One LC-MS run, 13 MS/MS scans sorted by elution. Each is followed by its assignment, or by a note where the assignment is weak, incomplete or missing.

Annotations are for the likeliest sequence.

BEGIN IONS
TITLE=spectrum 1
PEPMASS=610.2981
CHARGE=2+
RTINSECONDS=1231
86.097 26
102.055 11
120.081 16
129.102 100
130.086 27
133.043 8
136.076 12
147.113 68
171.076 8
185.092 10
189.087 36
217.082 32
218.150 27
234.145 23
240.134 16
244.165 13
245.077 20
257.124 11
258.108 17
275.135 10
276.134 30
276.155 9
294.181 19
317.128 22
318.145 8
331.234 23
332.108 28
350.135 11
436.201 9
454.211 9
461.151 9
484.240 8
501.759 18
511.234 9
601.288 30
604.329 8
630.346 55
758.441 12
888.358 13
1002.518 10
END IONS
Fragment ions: 86.097 (immonium L/I), 102.055 (immonium E), 129.102 (y_1-H2O), 130.086 (y_1-NH3), 147.113 (y_1), 185.092 (int. PS), 189.087 (a_2), 217.082 (b_2), 218.150 (y_2), 245.077 (int. ED), 331.234 (y_3), 332.108 (b_3), 461.151 (b_4), 484.240 (int. PSDIA), 501.759 (y_9^2), 601.288 (parent-NH3^2), 630.346 (y_6), 758.441 (y_7), 888.358 (b_8), 1002.518 (y_9)
Call: SEDEKPSDIAK selected as M+1
Estimated confidence: 99%
Not ruled out: none in contention
Modifications: none
Chemical formula: C50H83N13O22
Bonds covered: 7 of 10
Residues whose order the peaks leave open: S1-E2, P6-D8

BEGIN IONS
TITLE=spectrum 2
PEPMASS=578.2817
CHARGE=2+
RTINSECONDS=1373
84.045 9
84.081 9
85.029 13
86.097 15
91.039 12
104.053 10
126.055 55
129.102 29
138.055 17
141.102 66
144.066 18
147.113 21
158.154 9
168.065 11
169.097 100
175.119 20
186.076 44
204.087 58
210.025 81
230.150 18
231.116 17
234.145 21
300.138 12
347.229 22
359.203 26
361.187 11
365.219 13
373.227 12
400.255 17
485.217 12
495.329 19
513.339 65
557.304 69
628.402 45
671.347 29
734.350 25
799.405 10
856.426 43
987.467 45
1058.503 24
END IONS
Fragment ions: 84.045 (immonium Q-NH3), 104.053 (immonium M), 141.102 (a_2), 169.097 (b_2), 175.119 (y_1), 300.138 (b_3), 359.203 (y_3), 485.217 (b_5), 557.304 (y_5), 671.347 (y_6), 799.405 (y_7), 856.426 (y_8), 987.467 (y_9), 1058.503 (y_10)
Call: PAMGQNPTPSR
Estimated confidence: 99%
Not ruled out: none in contention
Modifications: none
Chemical formula: C47H78N16O16S
Error: -1.2 ppm
Bonds covered: 8 of 10
Residues whose order the peaks leave open: P7-T8, P9-S10

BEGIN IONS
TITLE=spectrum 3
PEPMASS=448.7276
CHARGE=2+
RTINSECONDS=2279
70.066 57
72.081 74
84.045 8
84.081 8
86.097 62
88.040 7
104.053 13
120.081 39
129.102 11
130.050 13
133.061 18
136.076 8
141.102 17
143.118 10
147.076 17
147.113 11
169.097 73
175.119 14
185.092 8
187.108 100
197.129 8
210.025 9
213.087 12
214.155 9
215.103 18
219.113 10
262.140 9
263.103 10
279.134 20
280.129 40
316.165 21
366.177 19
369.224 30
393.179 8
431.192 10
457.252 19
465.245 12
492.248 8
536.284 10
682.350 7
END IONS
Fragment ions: nothing assigned
Call: none found

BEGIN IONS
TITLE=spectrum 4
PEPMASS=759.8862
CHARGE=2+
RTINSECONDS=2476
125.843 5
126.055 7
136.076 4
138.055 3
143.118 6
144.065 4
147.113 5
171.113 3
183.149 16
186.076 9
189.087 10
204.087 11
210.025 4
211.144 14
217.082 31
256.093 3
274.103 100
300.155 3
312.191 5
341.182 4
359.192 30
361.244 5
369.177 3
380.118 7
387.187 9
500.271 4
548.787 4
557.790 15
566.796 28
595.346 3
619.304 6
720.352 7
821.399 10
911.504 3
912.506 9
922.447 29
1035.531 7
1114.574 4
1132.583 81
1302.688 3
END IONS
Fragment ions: nothing assigned
Call: no peptide assigned

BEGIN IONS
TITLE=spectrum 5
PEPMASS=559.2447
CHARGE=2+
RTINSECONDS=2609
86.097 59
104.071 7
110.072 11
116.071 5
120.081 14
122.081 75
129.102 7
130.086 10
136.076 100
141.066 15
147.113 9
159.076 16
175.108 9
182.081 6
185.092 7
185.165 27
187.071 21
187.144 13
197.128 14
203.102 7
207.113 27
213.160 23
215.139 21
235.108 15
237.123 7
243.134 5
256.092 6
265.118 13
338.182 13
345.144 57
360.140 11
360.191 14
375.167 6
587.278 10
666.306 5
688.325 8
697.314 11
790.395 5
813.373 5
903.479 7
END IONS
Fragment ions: 86.097 (immonium L/I), 110.072 (immonium H), 120.081 (immonium F), 159.076 (a_2), 187.071 (b_2), 256.092 (b_3-H2O), 338.182 (int. SIH), 360.140 (y_3), 697.314 (y_6)
Call: ADSFSIHPDE
Estimated confidence: 55%
Not ruled out: none in contention

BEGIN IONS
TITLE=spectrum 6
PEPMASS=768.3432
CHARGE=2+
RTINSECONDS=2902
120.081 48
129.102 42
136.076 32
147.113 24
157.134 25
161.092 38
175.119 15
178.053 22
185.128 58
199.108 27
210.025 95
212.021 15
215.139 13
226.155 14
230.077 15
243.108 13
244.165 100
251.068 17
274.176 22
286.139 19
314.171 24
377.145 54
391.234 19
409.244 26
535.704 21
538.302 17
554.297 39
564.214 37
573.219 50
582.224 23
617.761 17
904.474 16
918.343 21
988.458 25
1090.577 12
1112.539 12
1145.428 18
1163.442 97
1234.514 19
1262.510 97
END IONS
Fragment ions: 120.081 (immonium F), 161.092 (y_2), 230.077 (int. GGD), 274.176 (y_3), 573.219 (b_12-H2O^2), 582.224 (b_12^2), 918.343 (b_9), 1145.428 (b_12-H2O), 1163.442 (b_12), 1234.514 (a_13), 1262.510 (b_13)
Call: AMFHGGDSDSTGVIAA
Estimated confidence: 85%
Not ruled out: none in contention
Modifications: none
Chemical formula: C64H98N18O24S
Error: -0.2 ppm
Bonds covered: 4 of 15
Peptide ends: one end was not made by the enzyme
Residues whose order the peaks leave open: A1-D9, S10-G12

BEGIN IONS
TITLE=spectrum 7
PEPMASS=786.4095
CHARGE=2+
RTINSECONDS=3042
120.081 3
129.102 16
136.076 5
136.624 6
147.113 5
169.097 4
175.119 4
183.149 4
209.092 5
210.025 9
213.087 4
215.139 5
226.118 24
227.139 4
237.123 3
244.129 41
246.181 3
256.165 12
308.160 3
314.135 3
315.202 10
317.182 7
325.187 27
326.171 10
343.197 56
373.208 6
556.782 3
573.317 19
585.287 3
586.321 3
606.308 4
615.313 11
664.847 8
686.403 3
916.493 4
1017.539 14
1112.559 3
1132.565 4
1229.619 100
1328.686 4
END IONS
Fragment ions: nothing assigned
Call: no confident match

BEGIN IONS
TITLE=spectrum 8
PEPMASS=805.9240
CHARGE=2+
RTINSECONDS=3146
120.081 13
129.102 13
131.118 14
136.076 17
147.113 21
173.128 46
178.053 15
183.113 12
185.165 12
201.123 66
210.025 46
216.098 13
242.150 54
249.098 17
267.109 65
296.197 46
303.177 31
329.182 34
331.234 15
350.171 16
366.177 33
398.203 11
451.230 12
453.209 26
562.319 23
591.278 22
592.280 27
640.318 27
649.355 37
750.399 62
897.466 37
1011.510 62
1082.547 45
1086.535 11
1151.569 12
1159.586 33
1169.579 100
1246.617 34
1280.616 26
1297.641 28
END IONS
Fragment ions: 120.081 (immonium F), 129.102 (y_1-H2O), 147.113 (y_1), 173.128 (a_2), 183.113 (b_2-H2O), 201.123 (b_2), 216.098 (int. QS), 242.150 (int. IQ), 296.197 (b_3-H2O), 329.182 (int. SIQ), 562.319 (y_6), 640.318 (y_13-H2O^2), 649.355 (y_7), 750.399 (y_8), 897.466 (y_9), 1011.510 (y_10), 1082.547 (y_11), 1151.569 (y_12-H2O), 1169.579 (y_12), 1280.616 (y_13-NH3), 1297.641 (y_13)
Call: ISIQSANFTSGGSTLK
Estimated confidence: 99%
Not ruled out: none in contention
Modifications: none
Chemical formula: C69H115N19O25
Error: +1.4 ppm
Bonds covered: 10 of 15
Peptide ends: one end was not made by the enzyme
Residues whose order the peaks leave open: I1-S2, G11-L15

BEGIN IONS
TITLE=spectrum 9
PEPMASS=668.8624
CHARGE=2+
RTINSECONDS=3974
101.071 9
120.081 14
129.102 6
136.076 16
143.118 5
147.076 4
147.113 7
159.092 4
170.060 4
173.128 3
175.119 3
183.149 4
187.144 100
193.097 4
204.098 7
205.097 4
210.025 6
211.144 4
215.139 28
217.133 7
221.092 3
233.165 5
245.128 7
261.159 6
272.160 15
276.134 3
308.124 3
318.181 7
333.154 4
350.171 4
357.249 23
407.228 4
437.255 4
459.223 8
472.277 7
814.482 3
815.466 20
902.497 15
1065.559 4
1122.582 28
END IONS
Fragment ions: nothing assigned
Call: not identified

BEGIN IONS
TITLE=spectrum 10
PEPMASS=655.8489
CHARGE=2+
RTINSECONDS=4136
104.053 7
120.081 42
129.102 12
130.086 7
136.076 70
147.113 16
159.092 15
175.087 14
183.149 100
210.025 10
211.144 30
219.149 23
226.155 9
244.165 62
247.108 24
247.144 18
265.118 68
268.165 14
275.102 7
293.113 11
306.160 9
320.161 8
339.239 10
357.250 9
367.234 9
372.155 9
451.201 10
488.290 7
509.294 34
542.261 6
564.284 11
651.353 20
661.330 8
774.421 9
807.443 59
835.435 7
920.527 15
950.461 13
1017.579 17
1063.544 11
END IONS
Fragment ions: 104.053 (immonium M), 129.102 (y_1-H2O), 130.086 (y_1-NH3), 136.076 (immonium Y), 147.113 (y_1), 183.149 (int. PI-CO), 211.144 (int. PI), 226.155 (y_2-H2O), 244.165 (y_2), 265.118 (a_2), 268.165 (int. PIG), 275.102 (b_2-H2O), 293.113 (b_2), 320.161 (int. GVY), 339.239 (y_3-H2O), 357.250 (y_3), 367.234 (int. PIGV), 372.155 (b_3-H2O), 451.201 (int. GVYM), 488.290 (y_4), 509.294 (y_9^2), 542.261 (b_5-H2O), 651.353 (y_5), 807.443 (y_7), 920.527 (y_8), 1017.579 (y_9)
Call: EYPIGVYMLPK selected as M+1
Estimated confidence: 99%
Not ruled out: none in contention
Modifications: none
Chemical formula: C63H96N12O16S
Bonds covered: 8 of 10
Residues whose order the peaks leave open: E1-Y2, G5-V6

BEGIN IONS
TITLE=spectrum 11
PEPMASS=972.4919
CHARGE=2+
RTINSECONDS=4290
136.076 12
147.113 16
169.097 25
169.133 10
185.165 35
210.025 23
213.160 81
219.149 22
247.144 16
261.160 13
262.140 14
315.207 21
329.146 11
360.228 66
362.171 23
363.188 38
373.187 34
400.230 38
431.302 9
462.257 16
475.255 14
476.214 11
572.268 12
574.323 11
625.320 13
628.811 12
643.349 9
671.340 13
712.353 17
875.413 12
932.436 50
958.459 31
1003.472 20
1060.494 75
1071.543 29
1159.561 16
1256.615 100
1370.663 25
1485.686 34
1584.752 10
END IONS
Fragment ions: 136.076 (immonium Y), 147.113 (y_1), 185.165 (a_2), 213.160 (b_2), 219.149 (int. FV-CO), 247.144 (int. FV), 261.160 (int. LF), 262.140 (y_2), 329.146 (int. VDN), 360.228 (b_3), 362.171 (int. FVD), 363.188 (y_3), 462.257 (y_4), 475.255 (int. LFVD), 476.214 (int. FVDN), 574.323 (b_5), 625.320 (y_5), 628.811 (y_12^2), 671.340 (b_6-NH3), 712.353 (y_6), 875.413 (y_7), 932.436 (y_8), 1003.472 (y_9), 1060.494 (y_10), 1159.561 (y_11), 1256.615 (y_12), 1370.663 (y_13), 1485.686 (y_14), 1584.752 (y_15)
Call: VLFVDNPVGAGYSYVTDK
Estimated confidence: 99%
Not ruled out: none in contention
Modifications: none
Chemical formula: C90H134N20O28
Error: +0.8 ppm
Bonds covered: 16 of 17
Peptide ends: one end was not made by the enzyme
Residues whose order the peaks leave open: V1-L2

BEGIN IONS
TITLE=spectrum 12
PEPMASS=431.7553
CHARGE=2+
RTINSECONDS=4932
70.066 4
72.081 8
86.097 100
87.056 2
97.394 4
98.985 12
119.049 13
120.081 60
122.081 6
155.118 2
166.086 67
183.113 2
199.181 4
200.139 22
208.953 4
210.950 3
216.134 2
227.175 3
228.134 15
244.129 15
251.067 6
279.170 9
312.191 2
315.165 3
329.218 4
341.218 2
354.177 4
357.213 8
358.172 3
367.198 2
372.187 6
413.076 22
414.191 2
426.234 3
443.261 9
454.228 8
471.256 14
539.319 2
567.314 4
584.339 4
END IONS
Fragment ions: 72.081 (immonium V), 86.097 (immonium L/I), 87.056 (a_1), 120.081 (immonium F), 166.086 (y_1), 199.181 (int. IL-CO), 200.139 (a_2), 227.175 (int. IL), 228.134 (b_2), 244.129 (int. SGV), 279.170 (y_2), 315.165 (b_3), 354.177 (b_4-H2O), 357.213 (int. ISGV), 372.187 (b_4), 443.261 (a_5), 454.228 (b_5-NH3), 471.256 (b_5), 567.314 (b_6-NH3), 584.339 (b_6)
Call: NISGVILF
Estimated confidence: 99%
Not ruled out: none in contention
Modifications: none
Chemical formula: C41H67N9O11
Error: +0.0 ppm
Bonds covered: 6 of 7
Peptide ends: one end was not made by the enzyme
Residues whose order the peaks leave open: N1-I2

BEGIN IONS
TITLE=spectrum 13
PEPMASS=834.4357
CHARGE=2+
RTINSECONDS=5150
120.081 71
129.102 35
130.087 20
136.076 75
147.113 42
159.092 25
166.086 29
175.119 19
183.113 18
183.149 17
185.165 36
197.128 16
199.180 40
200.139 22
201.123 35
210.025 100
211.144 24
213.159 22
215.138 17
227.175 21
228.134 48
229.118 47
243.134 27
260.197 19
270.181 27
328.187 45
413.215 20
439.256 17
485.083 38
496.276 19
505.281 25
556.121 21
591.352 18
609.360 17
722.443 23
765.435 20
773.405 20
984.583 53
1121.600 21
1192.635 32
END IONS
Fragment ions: 120.081 (immonium F), 129.102 (y_1-H2O), 130.087 (y_1-NH3), 147.113 (y_1), 201.123 (a_2), 229.118 (b_2), 260.197 (y_2), 328.187 (b_3), 505.281 (y_4), 765.435 (y_6), 1121.600 (y_9), 1192.635 (y_10)
Call: LDVM[Oxidation]ANELFINMLK selected as M+1
Estimated confidence: 99%
Not ruled out: none in contention
Modifications: oxidation on M4
Chemical formula: C74H123N17O22S2
Bonds covered: 8 of 13
Residues whose order the peaks leave open: L1-D2, N6-L8, F9-I10, N11-M12

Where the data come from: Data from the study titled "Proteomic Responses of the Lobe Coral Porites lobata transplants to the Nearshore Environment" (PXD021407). Taxon: Porites lobata. Reciprocal transplant experiment with lobe coral colonies from a polluted nearshore site and a less polluted offshore site, testing whether the populations are locally adapted. Fragments of three colonies per population were back- or cross-transplanted for 30 days (4 origin-by-site treatments) and the coral host proteome was compared. Conditions of this sample: material: coral fragment; extract: host S9 post-mitochondrial protein fraction, tryptic digest. Proteolytic enzyme: trypsin. Precursors were fragmented using HCD; instrument: Q Exactive.